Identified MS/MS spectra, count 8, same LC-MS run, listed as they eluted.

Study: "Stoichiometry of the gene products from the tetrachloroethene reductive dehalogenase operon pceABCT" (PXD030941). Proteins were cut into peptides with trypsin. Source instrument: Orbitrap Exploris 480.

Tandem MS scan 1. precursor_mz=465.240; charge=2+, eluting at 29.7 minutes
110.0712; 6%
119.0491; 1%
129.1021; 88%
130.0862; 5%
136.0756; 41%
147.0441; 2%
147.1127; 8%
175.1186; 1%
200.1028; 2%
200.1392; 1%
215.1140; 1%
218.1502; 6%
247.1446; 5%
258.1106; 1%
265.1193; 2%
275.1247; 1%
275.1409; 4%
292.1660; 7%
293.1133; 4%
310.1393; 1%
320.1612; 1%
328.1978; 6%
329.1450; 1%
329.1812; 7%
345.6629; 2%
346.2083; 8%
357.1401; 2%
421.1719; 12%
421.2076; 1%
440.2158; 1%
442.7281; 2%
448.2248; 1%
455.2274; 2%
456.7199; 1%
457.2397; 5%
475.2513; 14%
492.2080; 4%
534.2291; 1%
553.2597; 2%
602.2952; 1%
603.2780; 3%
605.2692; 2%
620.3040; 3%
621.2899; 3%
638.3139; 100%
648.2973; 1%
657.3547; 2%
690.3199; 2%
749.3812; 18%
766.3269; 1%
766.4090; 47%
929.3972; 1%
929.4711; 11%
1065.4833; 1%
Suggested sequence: YKYEQAK (99%)
Elemental formula: C43H64N10O13
Interpreted peaks: 147.1127 is y1 +K | 218.1502 is y2 +A | 346.2083 is y3 +Q | 475.2513 is y4 +E | 638.3139 is y5 +Y | 766.4090 is y6 +K | 292.1660 is b2 +YK | 455.2274 is b3 +Y | 129.1021 is y1-H2O | 130.0862 is y1-NH3 | 200.1392 is y2-H2O | 328.1978 is y3-H2O | 329.1812 is y3-NH3 | 457.2397 is y4-H2O | 620.3040 is y5-H2O | 621.2899 is y5-NH3 | 749.3812 is y6-NH3 | 275.1409 is b2-NH3 | 929.4711 is precursor | 200.1028 is int. QA | 258.1106 is int. EQ | 265.1193 is int. YE-CO | 293.1133 is int. YE | 329.1450 is int. EQA | 421.1719 is int. YEQ | 421.2076 is int. KYE | 492.2080 is int. YEQA | 136.0756 is imm Y

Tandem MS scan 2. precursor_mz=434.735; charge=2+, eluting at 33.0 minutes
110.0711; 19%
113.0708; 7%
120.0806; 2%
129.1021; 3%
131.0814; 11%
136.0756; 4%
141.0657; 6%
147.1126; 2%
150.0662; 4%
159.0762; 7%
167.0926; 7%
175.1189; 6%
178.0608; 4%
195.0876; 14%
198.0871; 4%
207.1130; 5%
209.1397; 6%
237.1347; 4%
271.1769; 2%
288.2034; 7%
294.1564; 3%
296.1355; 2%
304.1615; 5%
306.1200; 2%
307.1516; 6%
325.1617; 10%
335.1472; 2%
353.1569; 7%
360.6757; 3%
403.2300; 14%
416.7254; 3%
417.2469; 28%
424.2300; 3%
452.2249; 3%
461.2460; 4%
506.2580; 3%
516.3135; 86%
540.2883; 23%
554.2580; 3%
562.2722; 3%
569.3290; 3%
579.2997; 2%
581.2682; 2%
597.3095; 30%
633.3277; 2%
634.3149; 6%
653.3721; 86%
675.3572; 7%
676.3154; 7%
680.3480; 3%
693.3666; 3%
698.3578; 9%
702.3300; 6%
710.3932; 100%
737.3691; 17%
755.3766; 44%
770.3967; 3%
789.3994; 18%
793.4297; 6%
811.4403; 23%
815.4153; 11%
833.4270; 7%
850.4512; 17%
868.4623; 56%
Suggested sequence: GTHGVEIR (99%)
Elemental formula: C36H61N13O12
Interpreted peaks: 175.1189 is y1 +R | 288.2034 is y2 +I | 417.2469 is y3 +E | 516.3135 is y4 +V | 710.3932 is y6 +HG | 811.4403 is y7 +T | 159.0762 is b2 +GT | 296.1355 is b3 +H | 353.1569 is b4 +G | 452.2249 is b5 +V | 581.2682 is b6 +E | 271.1769 is y2-NH3 | 693.3666 is y6-NH3 | 793.4297 is y7-H2O | 141.0657 is b2-H2O | 335.1472 is b4-H2O | 131.0814 is a2 | 325.1617 is a4 | 424.2300 is a5 | 868.4623 is precursor | 294.1564 is int. HGV | 110.0711 is imm H

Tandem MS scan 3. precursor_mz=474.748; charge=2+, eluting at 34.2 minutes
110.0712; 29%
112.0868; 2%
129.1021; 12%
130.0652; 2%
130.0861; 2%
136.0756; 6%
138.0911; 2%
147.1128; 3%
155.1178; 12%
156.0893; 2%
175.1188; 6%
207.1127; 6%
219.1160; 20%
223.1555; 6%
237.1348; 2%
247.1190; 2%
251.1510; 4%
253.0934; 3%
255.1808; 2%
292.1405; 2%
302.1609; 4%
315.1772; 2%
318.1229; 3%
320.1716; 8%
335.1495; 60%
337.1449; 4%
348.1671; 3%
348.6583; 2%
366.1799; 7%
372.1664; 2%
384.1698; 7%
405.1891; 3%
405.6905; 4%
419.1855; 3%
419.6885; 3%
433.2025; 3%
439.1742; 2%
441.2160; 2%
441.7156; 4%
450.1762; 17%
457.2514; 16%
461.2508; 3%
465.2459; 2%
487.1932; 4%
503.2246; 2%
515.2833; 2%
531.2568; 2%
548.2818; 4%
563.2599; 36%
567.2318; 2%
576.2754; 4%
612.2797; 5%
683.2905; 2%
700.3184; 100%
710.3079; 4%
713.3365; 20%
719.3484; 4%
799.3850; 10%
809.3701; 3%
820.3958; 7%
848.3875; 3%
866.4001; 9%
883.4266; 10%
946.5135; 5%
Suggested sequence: KTFDPANR (90%)
Elemental formula: C41H65N13O13
Interpreted peaks: 175.1188 is y1 +R | 457.2514 is y4 +PAN | 719.3484 is y6 +FD | 820.3958 is y7 +T | 112.0868 is imm R-NH3
Likely also present: M(+15.99)VHIDC(+57.02)R (2+), giving 335.1495 is y2 | 384.1698 is b3 | 450.1762 is y3 | 563.2599 is y4 | 612.2797 is b5 | 700.3184 is y5 | 799.3850 is y6

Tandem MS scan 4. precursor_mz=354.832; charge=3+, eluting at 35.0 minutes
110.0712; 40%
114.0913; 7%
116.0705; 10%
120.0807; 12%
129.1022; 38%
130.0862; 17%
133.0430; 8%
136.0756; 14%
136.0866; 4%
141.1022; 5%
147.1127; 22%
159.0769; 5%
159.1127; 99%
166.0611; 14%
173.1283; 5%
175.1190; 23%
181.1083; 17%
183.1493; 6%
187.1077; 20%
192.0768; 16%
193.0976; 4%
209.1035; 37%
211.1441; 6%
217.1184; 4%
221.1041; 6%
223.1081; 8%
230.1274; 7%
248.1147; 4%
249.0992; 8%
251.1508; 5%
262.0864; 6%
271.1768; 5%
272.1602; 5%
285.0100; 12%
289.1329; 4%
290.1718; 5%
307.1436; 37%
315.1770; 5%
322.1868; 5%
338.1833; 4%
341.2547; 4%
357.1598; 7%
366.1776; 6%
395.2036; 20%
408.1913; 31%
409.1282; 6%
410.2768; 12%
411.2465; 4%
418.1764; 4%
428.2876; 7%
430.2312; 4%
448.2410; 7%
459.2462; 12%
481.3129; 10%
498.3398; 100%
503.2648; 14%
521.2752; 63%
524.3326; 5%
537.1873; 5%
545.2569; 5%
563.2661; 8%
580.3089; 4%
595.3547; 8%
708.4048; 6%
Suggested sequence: QHC(+57.02)EIGYR (90%)
Elemental formula: C44H67N15O14S
Interpreted peaks: 175.1190 is y1 +R | 338.1833 is y2 +Y | 395.2036 is y3 +G | 248.1147 is b2-H2O | 249.0992 is b2-NH3 | 409.1282 is b3-NH3 | 537.1873 is b4-H2O | 110.0712 is imm H | 133.0430 is imm C(cam) | 136.0756 is imm Y

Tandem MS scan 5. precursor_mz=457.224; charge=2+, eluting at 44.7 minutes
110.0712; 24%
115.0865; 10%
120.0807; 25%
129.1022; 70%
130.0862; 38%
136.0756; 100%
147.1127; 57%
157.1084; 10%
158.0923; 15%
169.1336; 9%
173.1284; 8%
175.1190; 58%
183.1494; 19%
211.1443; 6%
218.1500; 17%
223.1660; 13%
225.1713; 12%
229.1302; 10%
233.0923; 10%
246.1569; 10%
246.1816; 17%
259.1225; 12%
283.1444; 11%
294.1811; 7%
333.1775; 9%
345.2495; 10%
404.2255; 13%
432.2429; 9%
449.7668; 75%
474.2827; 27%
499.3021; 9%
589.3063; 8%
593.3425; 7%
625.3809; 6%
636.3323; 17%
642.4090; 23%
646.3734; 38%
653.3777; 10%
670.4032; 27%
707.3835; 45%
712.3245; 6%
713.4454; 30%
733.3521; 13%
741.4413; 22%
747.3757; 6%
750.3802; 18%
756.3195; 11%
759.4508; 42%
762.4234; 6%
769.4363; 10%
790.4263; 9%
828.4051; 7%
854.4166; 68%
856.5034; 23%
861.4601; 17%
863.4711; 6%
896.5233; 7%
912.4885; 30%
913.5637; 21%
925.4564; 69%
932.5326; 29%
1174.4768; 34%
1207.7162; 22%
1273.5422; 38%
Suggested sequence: YNGFVDAK (99%)
Elemental formula: C42H60N10O13
Interpreted peaks: 147.1127 is y1 +K | 218.1500 is y2 +A | 333.1775 is y3 +D | 432.2429 is y4 +V | 636.3323 is y6 +GF | 750.3802 is y7 +N | 129.1022 is y1-H2O | 130.0862 is y1-NH3 | 733.3521 is y7-NH3 | 120.0807 is imm F | 136.0756 is imm Y

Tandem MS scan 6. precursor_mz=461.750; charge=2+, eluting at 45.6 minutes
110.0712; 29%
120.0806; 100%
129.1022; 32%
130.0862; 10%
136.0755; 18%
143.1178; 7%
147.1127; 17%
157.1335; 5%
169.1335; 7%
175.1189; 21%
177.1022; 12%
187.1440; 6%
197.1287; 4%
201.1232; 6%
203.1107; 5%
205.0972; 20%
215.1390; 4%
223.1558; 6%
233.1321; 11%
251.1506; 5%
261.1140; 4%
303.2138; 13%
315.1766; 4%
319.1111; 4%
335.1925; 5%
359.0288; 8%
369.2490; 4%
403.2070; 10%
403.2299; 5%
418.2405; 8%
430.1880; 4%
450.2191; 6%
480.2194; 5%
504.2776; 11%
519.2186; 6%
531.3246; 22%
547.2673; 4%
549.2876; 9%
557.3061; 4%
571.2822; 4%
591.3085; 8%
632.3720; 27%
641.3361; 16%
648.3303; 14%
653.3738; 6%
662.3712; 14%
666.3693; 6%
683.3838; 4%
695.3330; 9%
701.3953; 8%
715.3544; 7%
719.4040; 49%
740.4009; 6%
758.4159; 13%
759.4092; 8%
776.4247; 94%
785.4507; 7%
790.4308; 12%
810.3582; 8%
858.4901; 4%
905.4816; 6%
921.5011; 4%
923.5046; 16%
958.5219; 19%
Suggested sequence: M(+15.99)ILVDTSK (90%)
Elemental formula: C39H71N9O14S
Interpreted peaks: 147.1127 is y1 +K | 335.1925 is y3 +TS | 450.2191 is y4 +D | 549.2876 is y5 +V | 662.3712 is y6 +L | 129.1022 is y1-H2O | 130.0862 is y1-NH3 | 197.1287 is b2-CH4SO | 233.1321 is a2

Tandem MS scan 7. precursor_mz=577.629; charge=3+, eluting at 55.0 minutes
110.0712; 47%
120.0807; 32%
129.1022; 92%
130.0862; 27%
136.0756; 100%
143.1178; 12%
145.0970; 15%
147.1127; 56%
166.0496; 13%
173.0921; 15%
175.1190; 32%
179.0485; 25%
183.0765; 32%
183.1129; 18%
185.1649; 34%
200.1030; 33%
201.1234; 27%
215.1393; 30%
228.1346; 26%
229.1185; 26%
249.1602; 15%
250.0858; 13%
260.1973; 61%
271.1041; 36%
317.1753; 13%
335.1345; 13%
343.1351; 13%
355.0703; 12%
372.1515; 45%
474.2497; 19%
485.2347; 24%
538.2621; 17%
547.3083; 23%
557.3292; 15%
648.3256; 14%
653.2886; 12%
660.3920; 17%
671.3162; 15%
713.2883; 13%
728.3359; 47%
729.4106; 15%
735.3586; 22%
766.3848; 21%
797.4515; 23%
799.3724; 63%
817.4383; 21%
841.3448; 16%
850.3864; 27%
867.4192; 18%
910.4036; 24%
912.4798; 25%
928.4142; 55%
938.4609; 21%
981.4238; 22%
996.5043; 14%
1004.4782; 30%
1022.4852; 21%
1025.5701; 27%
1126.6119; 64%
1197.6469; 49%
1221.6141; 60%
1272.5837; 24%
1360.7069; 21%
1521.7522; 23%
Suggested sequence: AQGNYATIDHIATDIK (99%)
Elemental formula: C75H119N21O26
Interpreted peaks: 147.1127 is y1 +K | 260.1973 is y2 +I | 547.3083 is y5 +ATD | 660.3920 is y6 +I | 797.4515 is y7 +H | 912.4798 is y8 +D | 1025.5701 is y9 +I | 1126.6119 is y10 +T | 1197.6469 is y11 +A | 1360.7069 is y12 +Y | 766.3848 is y14++ +GN | 200.1030 is b2 +AQ | 129.1022 is y1-H2O | 130.0862 is y1-NH3 | 183.0765 is b2-NH3 | 335.1345 is int. GNY | 110.0712 is imm H | 136.0756 is imm Y

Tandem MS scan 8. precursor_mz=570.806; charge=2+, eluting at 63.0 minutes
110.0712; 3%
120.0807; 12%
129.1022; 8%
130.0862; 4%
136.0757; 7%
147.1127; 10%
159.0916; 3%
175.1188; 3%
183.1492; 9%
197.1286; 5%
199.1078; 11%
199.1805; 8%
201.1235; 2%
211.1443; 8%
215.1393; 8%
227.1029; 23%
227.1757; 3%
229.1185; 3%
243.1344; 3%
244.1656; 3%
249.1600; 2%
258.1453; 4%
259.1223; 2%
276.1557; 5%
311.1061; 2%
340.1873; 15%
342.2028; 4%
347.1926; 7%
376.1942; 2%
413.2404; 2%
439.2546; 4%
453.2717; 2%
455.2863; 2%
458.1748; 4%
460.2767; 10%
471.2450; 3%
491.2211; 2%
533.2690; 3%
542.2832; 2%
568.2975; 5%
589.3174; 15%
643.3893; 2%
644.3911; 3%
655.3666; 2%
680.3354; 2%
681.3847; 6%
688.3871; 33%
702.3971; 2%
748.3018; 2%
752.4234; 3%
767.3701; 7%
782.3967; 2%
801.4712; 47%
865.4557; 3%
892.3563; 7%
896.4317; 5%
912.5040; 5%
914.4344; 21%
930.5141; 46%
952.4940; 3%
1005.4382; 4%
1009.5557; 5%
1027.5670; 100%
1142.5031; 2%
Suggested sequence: IIFSFTAEGR (90%)
Elemental formula: C53H81N13O15
Interpreted peaks: 175.1188 is y1 +R | 533.2690 is y5 | 680.3354 is y6 +F | 767.3701 is y7 +S | 914.4344 is y8 +F | 227.1757 is b2 +II | 896.4317 is y8-H2O | 199.1805 is a2 | 120.0807 is imm F
Likely also present: LPEIVELAEK (2+), giving 147.1127 is y1 | 211.1443 is b2 | 276.1557 is y2 | 340.1873 is b3 | 347.1926 is y3 | 453.2717 is b4 | 460.2767 is y4 | 589.3174 is y5 | 681.3847 is b6 | 688.3871 is y6 | 801.4712 is y7 | 930.5141 is y8 | 1027.5670 is y9